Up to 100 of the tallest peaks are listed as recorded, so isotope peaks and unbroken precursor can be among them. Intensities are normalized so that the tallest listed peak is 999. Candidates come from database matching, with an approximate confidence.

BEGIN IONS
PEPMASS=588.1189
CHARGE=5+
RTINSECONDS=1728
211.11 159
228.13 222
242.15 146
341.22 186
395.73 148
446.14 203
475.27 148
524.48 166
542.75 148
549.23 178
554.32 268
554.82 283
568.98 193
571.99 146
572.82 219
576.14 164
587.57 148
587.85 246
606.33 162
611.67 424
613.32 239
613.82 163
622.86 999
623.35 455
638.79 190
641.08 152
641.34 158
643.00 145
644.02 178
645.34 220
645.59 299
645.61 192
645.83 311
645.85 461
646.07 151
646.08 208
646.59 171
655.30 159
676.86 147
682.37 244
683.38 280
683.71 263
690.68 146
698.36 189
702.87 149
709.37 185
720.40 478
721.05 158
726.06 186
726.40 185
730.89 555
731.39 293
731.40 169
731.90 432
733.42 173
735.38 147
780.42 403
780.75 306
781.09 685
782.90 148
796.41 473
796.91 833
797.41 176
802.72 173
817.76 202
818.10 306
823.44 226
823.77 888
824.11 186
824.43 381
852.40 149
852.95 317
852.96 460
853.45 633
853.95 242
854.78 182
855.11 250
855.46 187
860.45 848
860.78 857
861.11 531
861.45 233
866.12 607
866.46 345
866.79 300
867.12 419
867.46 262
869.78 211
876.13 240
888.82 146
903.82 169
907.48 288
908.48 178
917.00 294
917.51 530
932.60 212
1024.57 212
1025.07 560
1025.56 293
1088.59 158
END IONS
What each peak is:
  554.32 y9(2+)
  622.86 y10(2+) +H
  730.89 y12(2+) +SE
  796.41 y13(2+) +M
  852.95 y14(2+) +L
  568.98 y14(3+)
  917.00 y15(2+) +K
  611.67 y15(3+)
  1024.57 y17(2+) +SK
  683.38 y17(3+)
  1088.59 y18(2+) +Q
  726.06 y18(3+)
  780.42 y19(3+) +Y
  823.44 y20(3+) +E
  866.12 y21(3+) +Q
  903.82 y22(3+) +L
  341.22 b3 +LNL
  211.11 b2-17
  549.23 internal QEYQ
  554.82 y9(2+)+i
  623.35 y10(2+)+i
  683.71 y17(3+)+i
  726.40 y18(3+)+i
  731.39 y12(2+)+i
  780.75 y19(3+)+i
  796.91 y13(2+)+i
  797.41 y13(2+)+2i
  853.45 y14(2+)+i
  853.95 y14(2+)+2i
  866.46 y21(3+)+i
  866.79 y21(3+)+2i
  867.12 y21(3+)+3i
  917.51 y15(2+)+i
Shortlist: {"LNLQEYQSKKLMSEHGVRVQRFFV": "99%"}
PTMs: none | Calculated mass: 2935.5491 Da | Share of listed intensity explained: 40% | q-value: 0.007 | Source protein: Succinate--CoA ligase [GDP-forming] subunit beta, mitochondrial (Suclg2, Q9Z2I8) | Species: Mus musculus | Residues the ladder does not order: L1-N2, S8-K9, S13-E14, G16-V24

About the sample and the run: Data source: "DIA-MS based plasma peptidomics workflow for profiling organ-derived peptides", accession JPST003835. organism=Mus musculus. The sample: material: kidney; extract: endogenous peptide extract. The spectra come from peptides that were not subjected to protease digestion. For these measurements the instrument was timsTOF HT.